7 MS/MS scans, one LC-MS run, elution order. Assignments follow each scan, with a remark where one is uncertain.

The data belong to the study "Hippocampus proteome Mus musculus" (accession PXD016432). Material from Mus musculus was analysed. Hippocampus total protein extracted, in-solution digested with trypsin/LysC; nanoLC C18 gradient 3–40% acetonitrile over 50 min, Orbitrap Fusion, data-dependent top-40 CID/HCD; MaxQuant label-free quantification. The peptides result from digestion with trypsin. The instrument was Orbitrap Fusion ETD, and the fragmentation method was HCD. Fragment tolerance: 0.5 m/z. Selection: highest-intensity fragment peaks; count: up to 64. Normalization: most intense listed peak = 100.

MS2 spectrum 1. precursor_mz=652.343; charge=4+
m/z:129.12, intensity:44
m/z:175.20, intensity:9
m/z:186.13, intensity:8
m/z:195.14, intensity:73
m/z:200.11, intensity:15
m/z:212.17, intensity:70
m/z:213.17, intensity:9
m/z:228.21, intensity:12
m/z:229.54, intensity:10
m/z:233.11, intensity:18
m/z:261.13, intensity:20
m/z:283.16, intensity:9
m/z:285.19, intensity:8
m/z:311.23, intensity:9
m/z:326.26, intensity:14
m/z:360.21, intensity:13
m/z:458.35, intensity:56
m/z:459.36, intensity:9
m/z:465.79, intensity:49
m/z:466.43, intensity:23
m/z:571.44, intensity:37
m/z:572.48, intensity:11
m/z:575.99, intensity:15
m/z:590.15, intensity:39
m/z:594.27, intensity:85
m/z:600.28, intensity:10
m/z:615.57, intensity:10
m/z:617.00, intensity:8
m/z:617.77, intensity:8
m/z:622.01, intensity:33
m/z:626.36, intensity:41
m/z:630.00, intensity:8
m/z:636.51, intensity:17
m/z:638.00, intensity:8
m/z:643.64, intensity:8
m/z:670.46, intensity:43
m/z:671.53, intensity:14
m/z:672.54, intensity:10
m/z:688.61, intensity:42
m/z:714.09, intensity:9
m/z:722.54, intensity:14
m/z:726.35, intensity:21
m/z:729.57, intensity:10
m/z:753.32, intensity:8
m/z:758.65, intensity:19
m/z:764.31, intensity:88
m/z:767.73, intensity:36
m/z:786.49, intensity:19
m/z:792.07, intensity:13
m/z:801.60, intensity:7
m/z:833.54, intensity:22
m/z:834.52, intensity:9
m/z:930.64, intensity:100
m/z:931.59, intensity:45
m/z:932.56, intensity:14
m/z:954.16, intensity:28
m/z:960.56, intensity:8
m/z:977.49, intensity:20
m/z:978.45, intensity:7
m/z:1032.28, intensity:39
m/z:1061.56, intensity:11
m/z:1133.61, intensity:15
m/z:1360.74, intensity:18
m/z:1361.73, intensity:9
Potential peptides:
1) KMNLGVGAYRD(+57.02)DNGKPYVLPSVR (confidence 25%)
2) KMNLGVGAYRDD(+57.02)NGKPYVLPSVR (confidence 20%)
3) KM(+57.02)NLGVGAYRDDNGKPYVLPSVR (confidence 15%)
4) KMNLGVGAYRDDNGK(+57.02)PYVLPSVR (confidence 10%)
Same sequence; the site is what is uncertain.
Fragment annotation under the best match: 175.20 is y1, 458.35 is y4, 571.44 is y5, 670.46 is y6, 833.54 is y7, 930.64 is y8, 465.79 is y8²⁺, 615.57 is y11²⁺, 954.16 is y16²⁺, 636.51 is y16³⁺, 1032.28 is y18²⁺, 688.61 is y18³⁺, 626.36 is b6-NH3, 753.32 is b8-H2O, 1360.74 is b12-NH3, 459.36 is y4+i, 572.48 is y5+i, 671.53 is y6+i, 834.52 is y7+i, 931.59 is y8+i, 1361.73 is b12-NH3+i

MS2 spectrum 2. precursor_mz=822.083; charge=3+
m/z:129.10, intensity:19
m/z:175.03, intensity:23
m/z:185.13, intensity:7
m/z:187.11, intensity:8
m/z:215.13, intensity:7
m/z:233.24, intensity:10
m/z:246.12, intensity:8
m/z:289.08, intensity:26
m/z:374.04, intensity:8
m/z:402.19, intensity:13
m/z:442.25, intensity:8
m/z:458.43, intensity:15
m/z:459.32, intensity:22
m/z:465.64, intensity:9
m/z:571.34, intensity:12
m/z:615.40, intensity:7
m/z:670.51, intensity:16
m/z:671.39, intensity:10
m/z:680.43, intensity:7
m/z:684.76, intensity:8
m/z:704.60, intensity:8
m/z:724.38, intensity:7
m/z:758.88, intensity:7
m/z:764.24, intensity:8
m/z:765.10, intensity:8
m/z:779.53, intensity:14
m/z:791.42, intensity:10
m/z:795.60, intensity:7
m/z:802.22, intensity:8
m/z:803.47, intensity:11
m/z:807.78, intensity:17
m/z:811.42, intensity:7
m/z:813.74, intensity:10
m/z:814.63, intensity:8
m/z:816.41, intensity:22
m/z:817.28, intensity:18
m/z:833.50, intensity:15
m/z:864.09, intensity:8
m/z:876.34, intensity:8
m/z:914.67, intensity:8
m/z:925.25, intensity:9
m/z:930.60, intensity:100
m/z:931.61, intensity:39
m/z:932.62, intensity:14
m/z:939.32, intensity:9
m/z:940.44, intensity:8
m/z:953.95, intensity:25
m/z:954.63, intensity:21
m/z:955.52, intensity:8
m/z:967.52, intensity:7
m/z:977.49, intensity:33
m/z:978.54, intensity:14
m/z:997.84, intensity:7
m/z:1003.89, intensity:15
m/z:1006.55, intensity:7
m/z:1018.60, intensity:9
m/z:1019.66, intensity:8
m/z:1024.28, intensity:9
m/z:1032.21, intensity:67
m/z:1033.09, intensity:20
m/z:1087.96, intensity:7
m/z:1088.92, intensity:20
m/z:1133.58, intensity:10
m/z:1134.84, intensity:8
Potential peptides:
1) (+43.01)-MNLGVGAYRDDNGKPYVLPSVR (confidence 85%)
Fragment annotation: 458.43 is y4, 571.34 is y5, 670.51 is y6, 833.50 is y7, 930.60 is y8, 953.95 is y17²⁺, 1032.21 is y19²⁺, 1088.92 is y20²⁺, 175.03 is b1, 289.08 is b2, 402.19 is b3, 459.32 is b4, 758.88 is b14-H2O²⁺, 977.49 is a9, 764.24 is y21³⁺ or b21³⁺, 1003.89 is y18²⁺ or b18²⁺, 931.61 is y8+i

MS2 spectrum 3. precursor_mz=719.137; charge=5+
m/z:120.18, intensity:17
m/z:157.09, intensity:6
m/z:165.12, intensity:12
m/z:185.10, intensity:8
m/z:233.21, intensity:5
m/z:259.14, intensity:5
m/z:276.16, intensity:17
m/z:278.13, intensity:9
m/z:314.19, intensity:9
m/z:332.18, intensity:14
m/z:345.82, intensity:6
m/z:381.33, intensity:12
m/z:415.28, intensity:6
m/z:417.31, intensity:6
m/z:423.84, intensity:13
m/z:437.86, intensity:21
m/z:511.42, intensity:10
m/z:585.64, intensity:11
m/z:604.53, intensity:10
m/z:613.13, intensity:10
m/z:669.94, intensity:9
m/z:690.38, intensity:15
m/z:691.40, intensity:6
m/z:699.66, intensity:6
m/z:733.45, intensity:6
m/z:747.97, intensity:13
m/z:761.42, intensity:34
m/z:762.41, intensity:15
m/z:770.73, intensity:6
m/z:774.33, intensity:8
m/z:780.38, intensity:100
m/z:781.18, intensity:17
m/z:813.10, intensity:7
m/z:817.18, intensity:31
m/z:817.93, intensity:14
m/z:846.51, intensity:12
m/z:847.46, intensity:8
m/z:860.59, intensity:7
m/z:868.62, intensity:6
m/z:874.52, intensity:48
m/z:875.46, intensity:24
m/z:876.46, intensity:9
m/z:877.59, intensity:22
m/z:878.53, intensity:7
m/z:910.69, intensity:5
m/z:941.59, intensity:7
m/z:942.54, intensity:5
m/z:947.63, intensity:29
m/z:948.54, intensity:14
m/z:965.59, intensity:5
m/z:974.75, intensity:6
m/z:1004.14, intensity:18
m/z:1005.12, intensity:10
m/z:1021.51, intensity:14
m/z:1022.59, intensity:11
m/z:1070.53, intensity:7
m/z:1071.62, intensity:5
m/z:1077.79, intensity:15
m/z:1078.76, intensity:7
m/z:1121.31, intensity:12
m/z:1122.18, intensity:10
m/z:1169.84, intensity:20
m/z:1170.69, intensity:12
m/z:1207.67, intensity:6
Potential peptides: not identified

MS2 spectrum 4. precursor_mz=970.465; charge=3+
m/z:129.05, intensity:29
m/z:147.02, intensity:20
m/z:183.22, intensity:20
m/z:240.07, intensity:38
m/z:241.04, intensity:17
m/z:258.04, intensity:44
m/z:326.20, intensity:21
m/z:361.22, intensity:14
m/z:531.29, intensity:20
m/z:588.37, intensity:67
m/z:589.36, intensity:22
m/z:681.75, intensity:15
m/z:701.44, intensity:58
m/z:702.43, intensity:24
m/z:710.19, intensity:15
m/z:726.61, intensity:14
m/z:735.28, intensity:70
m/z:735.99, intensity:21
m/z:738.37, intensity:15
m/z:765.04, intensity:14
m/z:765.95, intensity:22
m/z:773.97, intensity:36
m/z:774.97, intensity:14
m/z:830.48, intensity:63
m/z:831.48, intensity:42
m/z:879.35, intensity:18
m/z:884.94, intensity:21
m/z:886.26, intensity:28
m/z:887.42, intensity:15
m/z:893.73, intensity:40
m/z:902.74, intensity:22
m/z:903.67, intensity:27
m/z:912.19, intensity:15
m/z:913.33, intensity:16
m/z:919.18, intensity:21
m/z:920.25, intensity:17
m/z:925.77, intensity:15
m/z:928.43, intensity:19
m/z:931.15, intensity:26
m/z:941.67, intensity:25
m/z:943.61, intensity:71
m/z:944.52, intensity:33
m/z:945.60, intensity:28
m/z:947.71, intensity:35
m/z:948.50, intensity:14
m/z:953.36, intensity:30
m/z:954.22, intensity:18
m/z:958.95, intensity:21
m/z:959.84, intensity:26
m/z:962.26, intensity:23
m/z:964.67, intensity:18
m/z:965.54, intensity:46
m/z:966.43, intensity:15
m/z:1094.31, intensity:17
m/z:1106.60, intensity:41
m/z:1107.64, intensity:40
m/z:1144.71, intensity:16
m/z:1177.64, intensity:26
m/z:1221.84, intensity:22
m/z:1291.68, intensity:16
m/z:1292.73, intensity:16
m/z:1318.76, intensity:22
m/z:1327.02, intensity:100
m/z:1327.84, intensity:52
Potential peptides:
1) EQPLDEEMK(+43.01)EAFQNAYLELGGLGER (confidence 70%)
Fragment annotation: 361.22 is y3, 531.29 is y5, 588.37 is y6, 701.44 is y7, 830.48 is y8, 943.61 is y9, 1106.60 is y10, 1177.64 is y11, 1291.68 is y12, 1221.84 is y21²⁺, 1327.02 is y23²⁺, 884.94 is y23³⁺, 258.04 is b2, 902.74 is b15²⁺, 240.07 is b2-H2O, 964.67 is precursor-H2O³⁺, 589.36 is y6+i, 702.43 is y7+i, 831.48 is y8+i, 944.52 is y9+i, 1292.73 is y12+i

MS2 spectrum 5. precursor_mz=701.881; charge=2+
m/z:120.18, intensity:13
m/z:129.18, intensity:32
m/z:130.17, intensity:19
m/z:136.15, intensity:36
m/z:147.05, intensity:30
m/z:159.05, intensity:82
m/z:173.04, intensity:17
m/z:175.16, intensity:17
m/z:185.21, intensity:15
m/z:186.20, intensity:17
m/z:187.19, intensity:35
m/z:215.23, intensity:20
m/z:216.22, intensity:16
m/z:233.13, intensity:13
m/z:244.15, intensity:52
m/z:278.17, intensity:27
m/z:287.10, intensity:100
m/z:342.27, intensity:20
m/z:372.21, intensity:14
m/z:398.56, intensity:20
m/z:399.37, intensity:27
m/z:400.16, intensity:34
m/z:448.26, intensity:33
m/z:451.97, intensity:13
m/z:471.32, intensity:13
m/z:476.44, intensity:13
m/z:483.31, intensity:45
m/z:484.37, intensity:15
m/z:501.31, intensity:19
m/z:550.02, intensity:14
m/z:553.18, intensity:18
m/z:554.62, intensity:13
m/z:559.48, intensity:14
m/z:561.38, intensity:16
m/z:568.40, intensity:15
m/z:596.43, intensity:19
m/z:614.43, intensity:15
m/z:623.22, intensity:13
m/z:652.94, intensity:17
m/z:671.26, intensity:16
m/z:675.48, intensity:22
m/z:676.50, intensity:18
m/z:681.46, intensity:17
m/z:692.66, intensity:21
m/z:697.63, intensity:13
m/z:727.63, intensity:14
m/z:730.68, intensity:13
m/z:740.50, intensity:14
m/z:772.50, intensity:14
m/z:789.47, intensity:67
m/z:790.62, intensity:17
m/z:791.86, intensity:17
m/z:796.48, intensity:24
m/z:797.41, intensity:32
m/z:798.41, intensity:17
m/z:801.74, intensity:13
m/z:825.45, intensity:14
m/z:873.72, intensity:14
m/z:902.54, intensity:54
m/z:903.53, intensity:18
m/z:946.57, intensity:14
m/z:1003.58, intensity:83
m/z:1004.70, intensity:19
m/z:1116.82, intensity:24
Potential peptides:
1) (+43.01)-GWLTINNIGIMK (confidence 85%)
Fragment annotation: 147.05 is y1, 278.17 is y2, 448.26 is y4, 561.38 is y5, 675.48 is y6, 789.47 is y7, 902.54 is y8, 451.97 is y8²⁺, 1003.58 is y9, 287.10 is b2, 400.16 is b3, 501.31 is b4, 614.43 is b5, 129.18 is y1-H2O, 483.31 is b4-H2O, 596.43 is b5-H2O, 825.45 is b7-NH3, 372.21 is a3, 159.05 is immonium W, 484.37 is b4-H2O+i, 790.62 is y7+i, 903.53 is y8+i, 1004.70 is y9+i

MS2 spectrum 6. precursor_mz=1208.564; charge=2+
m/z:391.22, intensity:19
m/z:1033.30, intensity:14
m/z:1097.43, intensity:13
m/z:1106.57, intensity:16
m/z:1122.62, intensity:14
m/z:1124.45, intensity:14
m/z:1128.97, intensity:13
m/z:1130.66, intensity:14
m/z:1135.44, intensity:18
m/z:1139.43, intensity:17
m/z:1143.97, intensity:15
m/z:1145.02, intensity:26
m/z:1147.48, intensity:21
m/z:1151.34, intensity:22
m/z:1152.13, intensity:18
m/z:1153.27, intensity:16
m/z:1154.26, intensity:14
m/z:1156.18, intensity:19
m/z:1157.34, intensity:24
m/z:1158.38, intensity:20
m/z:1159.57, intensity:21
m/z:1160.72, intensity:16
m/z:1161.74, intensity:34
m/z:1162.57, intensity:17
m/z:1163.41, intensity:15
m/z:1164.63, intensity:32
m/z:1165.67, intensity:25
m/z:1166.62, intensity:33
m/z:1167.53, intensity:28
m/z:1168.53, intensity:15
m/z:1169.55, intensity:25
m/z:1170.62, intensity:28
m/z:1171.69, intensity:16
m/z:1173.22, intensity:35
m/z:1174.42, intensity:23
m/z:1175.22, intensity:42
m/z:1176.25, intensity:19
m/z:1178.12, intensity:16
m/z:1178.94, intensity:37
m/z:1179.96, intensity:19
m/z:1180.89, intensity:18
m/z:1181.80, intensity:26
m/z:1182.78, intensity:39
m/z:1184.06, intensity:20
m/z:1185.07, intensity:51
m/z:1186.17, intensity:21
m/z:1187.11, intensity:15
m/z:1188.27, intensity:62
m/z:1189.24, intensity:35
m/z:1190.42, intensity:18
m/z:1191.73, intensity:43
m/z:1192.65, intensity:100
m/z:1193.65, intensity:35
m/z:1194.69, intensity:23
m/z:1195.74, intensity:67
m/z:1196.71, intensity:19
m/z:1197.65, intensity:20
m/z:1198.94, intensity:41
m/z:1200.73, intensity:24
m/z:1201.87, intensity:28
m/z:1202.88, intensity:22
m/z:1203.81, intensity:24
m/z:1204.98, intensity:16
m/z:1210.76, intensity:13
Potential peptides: none found

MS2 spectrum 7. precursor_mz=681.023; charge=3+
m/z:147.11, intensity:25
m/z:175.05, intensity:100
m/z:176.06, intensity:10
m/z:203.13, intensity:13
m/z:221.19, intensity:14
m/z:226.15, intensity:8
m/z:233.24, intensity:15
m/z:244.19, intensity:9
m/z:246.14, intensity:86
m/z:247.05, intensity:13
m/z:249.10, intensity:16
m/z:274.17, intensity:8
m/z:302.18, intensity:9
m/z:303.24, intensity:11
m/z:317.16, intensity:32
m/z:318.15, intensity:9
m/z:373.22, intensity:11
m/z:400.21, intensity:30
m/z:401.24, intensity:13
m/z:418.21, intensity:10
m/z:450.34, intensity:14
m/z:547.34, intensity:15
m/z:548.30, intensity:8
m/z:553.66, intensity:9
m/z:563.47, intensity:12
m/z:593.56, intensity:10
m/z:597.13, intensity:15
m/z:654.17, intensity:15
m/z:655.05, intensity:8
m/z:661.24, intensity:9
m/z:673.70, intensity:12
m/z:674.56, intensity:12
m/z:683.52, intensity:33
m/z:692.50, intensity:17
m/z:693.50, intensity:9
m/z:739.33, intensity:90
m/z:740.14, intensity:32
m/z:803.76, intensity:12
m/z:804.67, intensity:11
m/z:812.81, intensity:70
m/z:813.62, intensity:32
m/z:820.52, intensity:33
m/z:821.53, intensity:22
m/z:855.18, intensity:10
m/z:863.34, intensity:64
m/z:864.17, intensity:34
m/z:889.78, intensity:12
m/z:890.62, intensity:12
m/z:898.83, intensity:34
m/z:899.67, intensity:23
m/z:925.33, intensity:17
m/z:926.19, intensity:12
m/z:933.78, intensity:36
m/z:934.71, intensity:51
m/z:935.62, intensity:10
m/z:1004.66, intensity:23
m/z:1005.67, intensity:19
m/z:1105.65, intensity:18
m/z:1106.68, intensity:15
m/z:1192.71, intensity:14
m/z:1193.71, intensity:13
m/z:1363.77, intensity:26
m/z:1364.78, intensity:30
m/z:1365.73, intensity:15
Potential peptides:
1) (+43.01)-MAATFIGNSTAIQELFKR (confidence 75%)
Fragment annotation: 303.24 is y2, 450.34 is y3, 563.47 is y4, 692.50 is y5, 820.52 is y6, 1004.66 is y8, 1105.65 is y9, 553.66 is y9²⁺, 1192.71 is y10, 597.13 is y10²⁺, 654.17 is y11²⁺, 1363.77 is y12, 739.33 is y13²⁺, 812.81 is y14²⁺, 863.34 is y15²⁺, 898.83 is y16²⁺, 175.05 is b1, 246.14 is b2, 317.16 is b3, 418.21 is b4, 400.21 is b4-H2O, 547.34 is b5-H2O, 274.17 is b5-H2O²⁺, 147.11 is a1, 693.50 is y5+i, 821.53 is y6+i, 1106.68 is y9+i, 1193.71 is y10+i